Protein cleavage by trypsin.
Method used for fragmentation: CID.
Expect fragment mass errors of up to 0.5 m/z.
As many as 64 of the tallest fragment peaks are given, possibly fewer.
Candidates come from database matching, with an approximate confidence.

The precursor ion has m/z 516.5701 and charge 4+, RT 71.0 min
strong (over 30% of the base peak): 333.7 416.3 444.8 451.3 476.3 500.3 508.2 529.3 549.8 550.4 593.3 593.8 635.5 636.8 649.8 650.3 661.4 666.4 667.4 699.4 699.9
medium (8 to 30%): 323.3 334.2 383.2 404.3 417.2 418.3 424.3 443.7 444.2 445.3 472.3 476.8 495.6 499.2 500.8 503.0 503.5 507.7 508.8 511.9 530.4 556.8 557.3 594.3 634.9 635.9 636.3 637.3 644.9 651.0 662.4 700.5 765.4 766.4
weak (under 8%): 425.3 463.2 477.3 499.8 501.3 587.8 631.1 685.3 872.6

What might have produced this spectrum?
[+304.2071]-VK[+304.2071]DAYLVHLIQR
Match probability: 99%

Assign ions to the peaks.
416.3 -> y3, 529.3 -> y4, 666.4 -> y5, 765.4 -> y6, 383.2 -> y6 2+, 557.3 -> y9 2+, 404.3 -> b1, 476.3 -> b3 2+, 593.3 -> b5 2+, 649.8 -> b6 2+, 699.4 -> b7 2+, 587.8 -> b10 3+, 417.2 -> y3 13C, 530.4 -> y4 13C, 667.4 -> y5 13C, 766.4 -> y6 13C

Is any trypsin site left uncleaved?
Uncut after K2; total 1.